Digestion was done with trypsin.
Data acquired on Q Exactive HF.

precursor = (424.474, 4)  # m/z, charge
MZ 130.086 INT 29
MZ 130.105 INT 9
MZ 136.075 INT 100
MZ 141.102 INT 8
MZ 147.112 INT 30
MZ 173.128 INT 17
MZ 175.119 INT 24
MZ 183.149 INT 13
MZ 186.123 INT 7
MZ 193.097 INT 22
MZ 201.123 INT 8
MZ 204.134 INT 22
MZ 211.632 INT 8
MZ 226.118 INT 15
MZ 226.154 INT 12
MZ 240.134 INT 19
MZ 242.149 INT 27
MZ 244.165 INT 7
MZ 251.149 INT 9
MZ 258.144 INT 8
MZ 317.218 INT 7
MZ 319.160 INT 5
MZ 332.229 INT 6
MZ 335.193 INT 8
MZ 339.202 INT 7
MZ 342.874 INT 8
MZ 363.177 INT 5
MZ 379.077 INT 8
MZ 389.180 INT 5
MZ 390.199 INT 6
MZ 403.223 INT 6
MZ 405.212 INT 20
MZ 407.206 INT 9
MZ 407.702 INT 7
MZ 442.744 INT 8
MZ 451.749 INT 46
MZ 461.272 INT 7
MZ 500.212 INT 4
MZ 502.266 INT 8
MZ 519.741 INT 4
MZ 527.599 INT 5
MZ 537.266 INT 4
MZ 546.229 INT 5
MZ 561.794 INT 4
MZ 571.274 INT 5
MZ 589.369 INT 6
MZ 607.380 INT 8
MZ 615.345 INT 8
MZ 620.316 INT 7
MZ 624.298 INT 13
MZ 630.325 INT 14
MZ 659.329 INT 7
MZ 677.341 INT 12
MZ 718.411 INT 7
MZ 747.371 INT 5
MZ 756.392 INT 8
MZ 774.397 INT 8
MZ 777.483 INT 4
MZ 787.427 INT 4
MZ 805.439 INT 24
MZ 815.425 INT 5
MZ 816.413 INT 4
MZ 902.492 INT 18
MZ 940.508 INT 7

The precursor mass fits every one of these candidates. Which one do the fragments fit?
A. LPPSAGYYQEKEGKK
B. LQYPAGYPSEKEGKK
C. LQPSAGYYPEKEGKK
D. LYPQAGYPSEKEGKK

LQYPAGYPSEKEGKK, choice B. Per candidate, the matched b and y ions number 5 for A, 14 for B, 7 for C and 12 for D.

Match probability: 98%
Annotation:
130.09	y1-NH3
136.08	imm. Y
147.11	y1
186.12	int GK
226.12	int PAG
240.13	int EK-H2O
242.15	b2
258.14	int EK
332.23	y3
389.18	int QYP
403.22	y7(2+)
405.21	b3
442.74	y8-H2O(2+)
451.75	y8(2+)
461.27	y4
502.27	b4
561.79	y10(2+)
571.27	int PSEKE
589.37	y5
630.33	b6
718.41	y6
787.43	y7-H2O
805.44	y7
902.49	y8